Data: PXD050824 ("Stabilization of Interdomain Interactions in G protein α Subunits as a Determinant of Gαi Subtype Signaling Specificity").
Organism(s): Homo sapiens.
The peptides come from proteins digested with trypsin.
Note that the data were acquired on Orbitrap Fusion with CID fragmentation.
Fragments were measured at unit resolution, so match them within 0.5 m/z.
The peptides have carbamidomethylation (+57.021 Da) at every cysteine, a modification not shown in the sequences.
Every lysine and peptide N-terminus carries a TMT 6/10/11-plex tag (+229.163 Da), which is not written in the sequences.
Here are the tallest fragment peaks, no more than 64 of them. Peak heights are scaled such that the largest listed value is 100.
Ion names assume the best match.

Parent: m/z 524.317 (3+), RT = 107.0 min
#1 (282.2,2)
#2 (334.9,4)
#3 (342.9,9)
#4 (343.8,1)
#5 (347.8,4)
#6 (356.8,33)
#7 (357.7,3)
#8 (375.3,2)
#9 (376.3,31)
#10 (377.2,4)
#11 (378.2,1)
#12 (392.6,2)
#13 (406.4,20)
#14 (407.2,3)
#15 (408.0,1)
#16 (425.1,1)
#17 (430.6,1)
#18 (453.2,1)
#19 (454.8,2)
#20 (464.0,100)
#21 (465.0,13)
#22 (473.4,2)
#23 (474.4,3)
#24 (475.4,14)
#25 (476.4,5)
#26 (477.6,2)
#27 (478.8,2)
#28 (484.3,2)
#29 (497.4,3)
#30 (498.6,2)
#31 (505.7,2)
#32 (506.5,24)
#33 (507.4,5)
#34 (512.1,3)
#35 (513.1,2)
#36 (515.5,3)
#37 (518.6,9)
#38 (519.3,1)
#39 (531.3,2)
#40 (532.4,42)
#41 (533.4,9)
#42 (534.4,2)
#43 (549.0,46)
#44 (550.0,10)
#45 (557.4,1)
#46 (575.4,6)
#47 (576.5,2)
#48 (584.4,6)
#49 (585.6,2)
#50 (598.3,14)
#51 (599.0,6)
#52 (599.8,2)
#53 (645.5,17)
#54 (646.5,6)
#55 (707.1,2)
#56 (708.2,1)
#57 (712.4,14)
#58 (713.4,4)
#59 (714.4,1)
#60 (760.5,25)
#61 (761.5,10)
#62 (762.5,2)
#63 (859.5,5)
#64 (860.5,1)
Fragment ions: 356.8 (b4²⁺); 376.3 (y1); 377.2 (y1 13C); 406.4 (b5²⁺); 464.0 (b6²⁺); 474.4 (b2); 475.4 (y2); 476.4 (y2 13C); 518.6 (prec-H2O³⁺); 532.4 (y3); 533.4 (y3 13C); 549.0 (b8²⁺); 575.4 (b3); 576.5 (b3 13C); 598.3 (b9²⁺); 645.5 (y4); 646.5 (y4 13C); 712.4 (b4); 713.4 (b4 13C); 760.5 (y5); 761.5 (y5 13C); 859.5 (y6); 860.5 (y6 13C)
Peptide: LMTHVDLGVK [99%]
Intensity explained: 74%
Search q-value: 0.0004
From protein: Chaperone Ric-8B (RIC8B, Q9NVN3)
Location: 412-421
Taxon: Homo sapiens
Neutral mass: 1569.929 Da
Stretches of unproven order: L1-M2